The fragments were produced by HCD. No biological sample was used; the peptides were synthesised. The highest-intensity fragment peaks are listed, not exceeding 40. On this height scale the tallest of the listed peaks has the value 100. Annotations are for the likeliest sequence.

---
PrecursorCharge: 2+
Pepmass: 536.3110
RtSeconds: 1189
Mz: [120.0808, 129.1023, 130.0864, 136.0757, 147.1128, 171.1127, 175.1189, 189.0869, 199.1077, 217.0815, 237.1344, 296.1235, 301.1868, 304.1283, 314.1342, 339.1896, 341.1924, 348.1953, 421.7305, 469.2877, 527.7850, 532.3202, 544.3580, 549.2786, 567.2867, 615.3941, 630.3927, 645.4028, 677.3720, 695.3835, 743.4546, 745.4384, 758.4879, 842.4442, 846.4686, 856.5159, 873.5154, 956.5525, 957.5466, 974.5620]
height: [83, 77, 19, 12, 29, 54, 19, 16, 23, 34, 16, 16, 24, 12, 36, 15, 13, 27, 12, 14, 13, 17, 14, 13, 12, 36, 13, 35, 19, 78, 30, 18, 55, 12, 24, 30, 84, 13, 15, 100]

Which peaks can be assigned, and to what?
129.10 -> y1-H2O; 130.09 -> y1-NH3; 147.11 -> y1; 171.11 -> a2; 189.09 -> internal TD-CO; 199.11 -> b2; 217.08 -> internal TD; 296.12 -> b3-H2O; 314.13 -> b3; 532.32 -> y4; 645.40 -> y5; 758.49 -> y6; 873.52 -> y7; 956.55 -> y8-H2O; 974.56 -> y8

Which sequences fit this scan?
PTDILRTQK
P(correct): 0.99

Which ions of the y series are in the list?
y1, y4, y5, y6, y7 and y8.

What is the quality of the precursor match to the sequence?
The theoretical value, m/z 536.3115, yields a relative error of -0.9 ppm.

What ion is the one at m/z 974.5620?
m/z 974.5620 represents y8, namely the last 8 residues (TDILRTQK), charge 1+.

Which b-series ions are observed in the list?
b2 and b3.